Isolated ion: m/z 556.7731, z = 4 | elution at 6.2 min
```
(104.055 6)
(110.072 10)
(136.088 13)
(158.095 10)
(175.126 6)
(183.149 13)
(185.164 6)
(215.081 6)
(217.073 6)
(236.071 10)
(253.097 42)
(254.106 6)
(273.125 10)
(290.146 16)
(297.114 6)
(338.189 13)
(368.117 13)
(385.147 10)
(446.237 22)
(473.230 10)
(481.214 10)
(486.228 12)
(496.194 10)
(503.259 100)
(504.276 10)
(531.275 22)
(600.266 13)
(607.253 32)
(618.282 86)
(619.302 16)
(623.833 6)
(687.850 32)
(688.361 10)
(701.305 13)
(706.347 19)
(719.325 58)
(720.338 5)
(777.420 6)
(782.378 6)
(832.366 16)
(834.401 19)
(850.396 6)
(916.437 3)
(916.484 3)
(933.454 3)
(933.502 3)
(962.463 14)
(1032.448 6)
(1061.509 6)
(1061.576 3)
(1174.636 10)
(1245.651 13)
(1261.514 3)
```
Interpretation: DHDKPIQQVIAEMTDGGVDR (99%)
Formula: C92H150N28O34S
Theoretical neutral mass: 2223.0590 Da
Precursor mass error: +1.9 ppm
Matched intensity: 70%
Backbone bonds with an ion: 14 of 19
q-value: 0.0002
Residues the ladder does not order: D1-H2, K4-I6, G17-V18, D19-R20
Fragment assignments: 104.06 [immonium M], 110.07 [immonium H], 158.10 [y1-NH3], 253.10 [b2], 273.13 [y2-NH3], 290.15 [y2], 368.12 [b3], 446.24 [y4], 473.23 [b8-NH3++], 481.21 [y9-H2O++], 486.23 [y5-NH3], 503.26 [y5], 531.28 [b9++], 600.27 [y6-H2O], 618.28 [y6], 687.85 [b12++], 706.35 [b6], 719.33 [y7], 832.37 [y8-H2O], 834.40 [b7], 962.46 [b8], 1032.45 [y10-H2O], 1174.64 [b10], 1245.65 [b11]

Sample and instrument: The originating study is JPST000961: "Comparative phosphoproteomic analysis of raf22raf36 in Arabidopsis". Species: Arabidopsis thaliana. Phosphopeptide-enriched protein digests from Arabidopsis plants analysed by LC-MS/MS on a TripleTOF 5600. Cleavage enzyme: trypsin. The mass spectrometer was TripleTOF 5600.